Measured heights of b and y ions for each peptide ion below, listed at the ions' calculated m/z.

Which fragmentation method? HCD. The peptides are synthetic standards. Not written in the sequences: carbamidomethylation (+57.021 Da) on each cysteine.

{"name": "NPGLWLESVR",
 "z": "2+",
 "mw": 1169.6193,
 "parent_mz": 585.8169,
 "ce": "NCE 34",
 "ions": {"175.119": [1000, "y1"],"212.103": [305, "b2"],"269.124": [154, "b3"],"274.187": [279, "y2"],"361.219": [124, "y3"],"490.262": [290, "y4"],"528.795": [109, "y9²⁺"],"603.346": [532, "y5"],"789.425": [817, "y6"],"902.509": [278, "y7"],"959.531": [346, "y8"]}}

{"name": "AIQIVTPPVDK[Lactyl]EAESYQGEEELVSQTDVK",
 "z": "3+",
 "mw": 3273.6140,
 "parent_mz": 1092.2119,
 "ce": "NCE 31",
 "ions": {"147.113": [435, "y1"],"185.128": [159, "b2"],"246.181": [202, "y2"],"313.187": [1000, "b3"],"361.208": [97, "y3"],"426.271": [756, "b4"],"462.256": [186, "y4"],"525.340": [340, "b5"],"590.314": [61, "y5"],"626.387": [329, "b6"],"677.346": [621, "y6"],"731.357": [36, "y13²⁺"],"776.415": [440, "y7"],"856.405": [67, "y15²⁺"],"889.499": [126, "y8"],"956.445": [64, "y17²⁺"],"1000.005": [27, "b18²⁺"],"1018.542": [149, "y9"],"1064.526": [20, "b19²⁺"],"1147.584": [146, "y10"],"1178.537": [44, "y20²⁺"],"1276.598": [73, "y22²⁺"],"1276.627": [73, "y11"],"1325.124": [593, "y23²⁺"],"1333.648": [259, "y12"],"1363.747": [8, "b12"],"1375.648": [55, "y24²⁺"],"1461.707": [75, "y13"],"1545.754": [22, "y27²⁺"],"1624.770": [225, "y14"],"1711.802": [36, "y15"],"1941.980": [63, "b17"]}}

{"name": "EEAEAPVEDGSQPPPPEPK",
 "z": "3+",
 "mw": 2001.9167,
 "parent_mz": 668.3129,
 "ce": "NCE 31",
 "ions": {"147.113": [207, "y1"],"244.166": [307, "y2"],"259.092": [134, "b2"],"284.160": [86, "y5²⁺"],"330.130": [121, "b3"],"332.687": [97, "y6²⁺"],"381.213": [717, "y7²⁺"],"445.243": [9, "y8²⁺"],"470.261": [125, "y4"],"488.759": [5, "y9²⁺"],"517.269": [2, "y10²⁺"],"530.209": [235, "b5"],"567.314": [419, "y5"],"574.783": [10, "y11²⁺"],"627.262": [117, "b6"],"639.304": [42, "y12²⁺"],"664.366": [285, "y6"],"726.330": [93, "b7"],"737.365": [73, "y14²⁺"],"761.419": [1000, "y7"],"772.883": [5, "y15²⁺"],"855.373": [24, "b8"],"970.400": [3, "b9"],"976.510": [45, "y9"],"1027.422": [2, "b10"],"1033.531": [10, "y10"],"1148.558": [43, "y11"],"1242.512": [16, "b12"],"1277.601": [19, "y12"],"1376.669": [5, "y13"]}}

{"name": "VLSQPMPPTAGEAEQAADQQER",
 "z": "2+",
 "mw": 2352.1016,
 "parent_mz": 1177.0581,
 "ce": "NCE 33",
 "ions": {"175.119": [61, "y1"],"213.160": [189, "b2"],"300.192": [31, "b3"],"304.162": [13, "y2"],"428.250": [56, "b4"],"432.220": [21, "y3"],"525.303": [55, "b5"],"560.279": [216, "y4"],"656.344": [23, "b6"],"675.306": [49, "y5"],"746.343": [50, "y6"],"800.864": [69, "y15²⁺"],"817.380": [66, "y7"],"849.390": [1000, "y16²⁺"],"945.438": [84, "y8"],"963.437": [15, "y18²⁺"],"1074.481": [52, "y9"],"1145.518": [101, "y10"],"1274.561": [28, "y11"],"1331.582": [175, "y12"],"1402.619": [72, "y13"],"1503.667": [55, "y14"],"1600.720": [133, "y15"],"1697.773": [438, "y16"],"1828.813": [22, "y17"],"1925.866": [95, "y18"]}}

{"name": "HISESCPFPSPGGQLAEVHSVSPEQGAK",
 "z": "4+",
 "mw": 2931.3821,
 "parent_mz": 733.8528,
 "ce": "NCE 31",
 "ions": {"147.113": [397, "y1"],"202.119": [15, "y4²⁺"],"251.150": [253, "b2"],"275.171": [121, "y3"],"277.632": [35, "b5²⁺"],"315.166": [26, "y6²⁺"],"338.182": [10, "b3"],"380.200": [16, "y11³⁺"],"403.230": [147, "y4"],"406.174": [134, "b7²⁺"],"467.225": [134, "b4"],"479.708": [38, "b8²⁺"],"554.257": [263, "b5"],"571.750": [52, "b10²⁺"],"597.639": [212, "y18³⁺"],"626.650": [69, "y19³⁺"],"629.325": [249, "y6"],"659.001": [68, "y20³⁺"],"669.836": [19, "y13²⁺"],"677.298": [89, "b13²⁺"],"714.288": [1000, "b6"],"726.378": [130, "y14²⁺"],"790.407": [452, "y15²⁺"],"815.426": [199, "y8"],"818.918": [22, "y16²⁺"],"833.388": [172, "b16²⁺"],"895.955": [442, "y18²⁺"],"929.433": [59, "b27³⁺"],"932.448": [17, "y27³⁺"],"939.471": [88, "y19²⁺"],"958.409": [437, "b8"],"987.998": [480, "y20²⁺"],"1039.517": [239, "y10"],"1055.462": [34, "b9"],"1061.532": [15, "y21²⁺"],"1109.023": [54, "b21²⁺"],"1138.585": [108, "y11"],"1233.589": [28, "y24²⁺"],"1239.546": [35, "b11"],"1267.628": [73, "y12"],"1338.665": [44, "y13"]}}

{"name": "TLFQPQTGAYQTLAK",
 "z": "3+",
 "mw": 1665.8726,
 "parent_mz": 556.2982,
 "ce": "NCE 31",
 "ions": {"147.113": [398, "y1"],"215.139": [1000, "b2"],"218.150": [309, "y2"],"331.234": [72, "y3"],"362.205": [83, "y6²⁺"],"362.207": [83, "b3"],"476.759": [46, "y9²⁺"],"490.266": [134, "b4"],"560.340": [140, "y5"],"587.319": [230, "b5"],"589.314": [119, "y11²⁺"],"653.344": [502, "y12²⁺"],"715.377": [14, "b6"],"723.404": [525, "y6"],"794.441": [104, "y7"],"816.425": [16, "b7"],"851.462": [341, "y8"],"873.446": [61, "b8"],"952.510": [418, "y9"],"1177.621": [196, "y11"]}}

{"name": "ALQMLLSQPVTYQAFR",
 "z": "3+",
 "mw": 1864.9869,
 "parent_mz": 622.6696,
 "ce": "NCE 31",
 "ions": {"175.119": [390, "y1"],"185.128": [258, "b2"],"313.187": [500, "b3"],"393.224": [139, "y3"],"444.228": [98, "b4"],"521.283": [368, "y4"],"555.291": [63, "y9²⁺"],"557.312": [260, "b5"],"684.346": [300, "y5"],"785.394": [646, "y6"],"884.462": [91, "y7"],"885.486": [61, "b8"],"981.515": [1000, "y8"],"1196.606": [112, "y10"],"1422.774": [132, "y12"]}}

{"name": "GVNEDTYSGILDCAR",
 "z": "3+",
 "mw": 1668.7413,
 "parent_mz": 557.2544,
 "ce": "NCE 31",
 "ions": {"136.074": [504, "immonium Y"],"157.097": [349, "b2"],"175.119": [273, "y1"],"203.597": [22, "y3²⁺"],"246.156": [99, "y2"],"271.140": [73, "b3"],"317.652": [125, "y5²⁺"],"374.195": [2, "y6²⁺"],"406.187": [370, "y3"],"446.221": [9, "y8²⁺"],"521.214": [726, "y4"],"616.257": [67, "b6"],"634.298": [1000, "y5"],"747.382": [117, "y6"],"757.333": [14, "y13²⁺"],"779.321": [23, "b7"],"804.403": [279, "y7"],"891.435": [208, "y8"],"923.374": [91, "b9"],"1036.458": [6, "b10"],"1054.499": [46, "y9"],"1149.542": [7, "b11"],"1155.546": [26, "y10"]}}

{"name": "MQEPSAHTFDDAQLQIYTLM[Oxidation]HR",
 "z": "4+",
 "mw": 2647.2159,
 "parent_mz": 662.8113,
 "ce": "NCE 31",
 "ions": {"175.119": [962, "y1"],"225.120": [297, "y5³⁺"],"230.110": [482, "y3²⁺"],"260.106": [765, "b2"],"312.178": [507, "y2"],"389.149": [348, "b3"],"418.708": [198, "y6²⁺"],"441.692": [35, "b8²⁺"],"459.213": [147, "y3"],"475.250": [122, "y7²⁺"],"486.202": [31, "b4"],"539.279": [236, "y8²⁺"],"572.297": [248, "y4"],"572.740": [56, "b10²⁺"],"595.821": [176, "y9²⁺"],"630.253": [284, "b11²⁺"],"659.850": [62, "y10²⁺"],"665.772": [73, "b12²⁺"],"673.345": [271, "y5"],"721.681": [147, "y18³⁺"],"729.801": [209, "b13²⁺"],"754.032": [191, "y19³⁺"],"781.330": [34, "b7"],"786.343": [147, "b14²⁺"],"825.375": [19, "b21³⁺"],"836.408": [1000, "y6"],"850.373": [210, "b15²⁺"],"882.377": [187, "b8"],"949.492": [253, "y7"],"1038.502": [75, "y17²⁺"],"1077.551": [261, "y8"],"1190.635": [88, "y9"],"1330.537": [29, "b12"],"1458.595": [32, "b13"]}}

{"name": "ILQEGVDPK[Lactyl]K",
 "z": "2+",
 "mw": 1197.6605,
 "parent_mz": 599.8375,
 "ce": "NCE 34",
 "ions": {"147.113": [52, "y1"],"227.175": [153, "b2"],"347.229": [72, "y2"],"355.234": [78, "b3"],"358.203": [4, "y6²⁺"],"444.282": [1000, "y3"],"484.277": [17, "b4"],"486.753": [18, "y8²⁺"],"541.298": [36, "b5"],"543.295": [13, "y9²⁺"],"559.309": [229, "y4"],"640.366": [4, "b6"],"658.377": [35, "y5"],"715.398": [333, "y6"],"755.393": [7, "b7"],"844.441": [305, "y7"],"972.500": [147, "y8"],"1085.584": [93, "y9"]}}

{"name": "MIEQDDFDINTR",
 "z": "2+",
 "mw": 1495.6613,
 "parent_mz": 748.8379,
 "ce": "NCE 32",
 "ions": {"175.119": [232, "y1"],"245.132": [913, "b2"],"276.167": [167, "y2"],"374.174": [261, "b3"],"383.198": [38, "y6²⁺"],"390.210": [609, "y3"],"498.225": [11, "y8²⁺"],"502.233": [58, "b4"],"503.294": [536, "y4"],"562.254": [12, "y9²⁺"],"617.260": [26, "b5"],"618.321": [569, "y5"],"765.389": [565, "y6"],"880.416": [465, "y7"],"994.382": [13, "b8"],"995.443": [819, "y8"],"1107.466": [71, "b9"],"1123.501": [654, "y9"],"1252.544": [1000, "y10"],"1365.628": [77, "y11"]}}

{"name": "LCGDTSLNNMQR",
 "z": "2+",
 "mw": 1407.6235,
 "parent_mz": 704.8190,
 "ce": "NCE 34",
 "ions": {"175.119": [415, "y1"],"274.122": [267, "b2"],"303.178": [91, "y2"],"331.143": [53, "b3"],"388.198": [33, "y6²⁺"],"434.218": [89, "y3"],"446.170": [41, "b4"],"548.261": [123, "y4"],"662.304": [286, "y5"],"775.388": [250, "y6"],"862.420": [380, "y7"],"963.468": [526, "y8"],"1078.495": [184, "y9"],"1135.516": [1000, "y10"],"1295.547": [95, "y11"]}}

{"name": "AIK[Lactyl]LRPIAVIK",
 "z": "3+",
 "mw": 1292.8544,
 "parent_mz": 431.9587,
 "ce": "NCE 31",
 "ions": {"147.113": [615, "y1"],"185.128": [172, "b2"],"260.197": [246, "y2"],"320.723": [43, "y6²⁺"],"327.719": [40, "b5²⁺"],"359.265": [18, "y3"],"376.245": [115, "b6²⁺"],"385.245": [52, "b3"],"398.774": [44, "y7²⁺"],"430.302": [26, "y4"],"455.316": [330, "y8²⁺"],"468.305": [23, "b8²⁺"],"517.840": [6, "b9²⁺"],"543.386": [9, "y5"],"555.374": [1000, "y9²⁺"],"611.916": [158, "y10²⁺"],"640.439": [59, "y6"],"654.430": [15, "b5"],"751.482": [151, "b6"],"796.540": [10, "y7"],"864.567": [31, "b7"],"909.624": [6, "y8"],"1034.672": [31, "b9"]}}